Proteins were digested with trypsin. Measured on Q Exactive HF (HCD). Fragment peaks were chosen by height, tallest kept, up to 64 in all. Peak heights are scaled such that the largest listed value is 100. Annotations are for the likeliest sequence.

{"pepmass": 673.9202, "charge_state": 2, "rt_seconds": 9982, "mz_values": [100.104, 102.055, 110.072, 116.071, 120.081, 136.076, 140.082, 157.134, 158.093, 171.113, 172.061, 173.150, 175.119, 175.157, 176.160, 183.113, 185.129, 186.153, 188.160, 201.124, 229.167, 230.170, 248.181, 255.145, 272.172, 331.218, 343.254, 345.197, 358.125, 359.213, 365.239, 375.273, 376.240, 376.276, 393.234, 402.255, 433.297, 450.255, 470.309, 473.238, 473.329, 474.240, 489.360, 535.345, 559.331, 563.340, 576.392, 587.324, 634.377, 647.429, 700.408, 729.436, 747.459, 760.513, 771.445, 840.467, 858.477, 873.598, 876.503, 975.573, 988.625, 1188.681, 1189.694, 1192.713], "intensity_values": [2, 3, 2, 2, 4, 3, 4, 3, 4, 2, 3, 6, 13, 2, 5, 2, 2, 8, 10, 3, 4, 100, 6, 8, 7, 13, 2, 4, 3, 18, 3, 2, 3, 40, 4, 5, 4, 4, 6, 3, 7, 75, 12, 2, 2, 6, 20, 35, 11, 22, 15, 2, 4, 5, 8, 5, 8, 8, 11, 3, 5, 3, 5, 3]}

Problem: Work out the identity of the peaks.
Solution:
y1 +K(+229.16): 376.276
y2 +L: 489.360
y3 +S: 576.392
y4 +A: 647.429
y5 +I: 760.513
y6 +L: 873.598
y7 +D: 988.625
b1 +(+229.16)-E: 359.213
b2 +D: 474.240
b3 +L: 587.324
b4 +I: 700.408
b5 +A: 771.445
b6 +S: 858.477
b6-H2O: 840.467
a1: 331.218
a3: 559.331
IA-CO internal: 157.134
SL-H2O internal: 183.113
IA internal: 185.129
SL internal: 201.124
imm. E: 102.055
intact tag: 230.170

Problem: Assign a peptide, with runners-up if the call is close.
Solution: (+229.16)-EDLIASLK(+229.16)
How sure: 0.99

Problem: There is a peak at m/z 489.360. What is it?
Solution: At m/z 489.360: y2, corresponding to the last 2 residues (LK), charge 1+.

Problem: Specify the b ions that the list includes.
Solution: b1, b2, b3, b4, b5 and b6.

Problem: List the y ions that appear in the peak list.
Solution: y1, y2, y3, y4, y5, y6 and y7.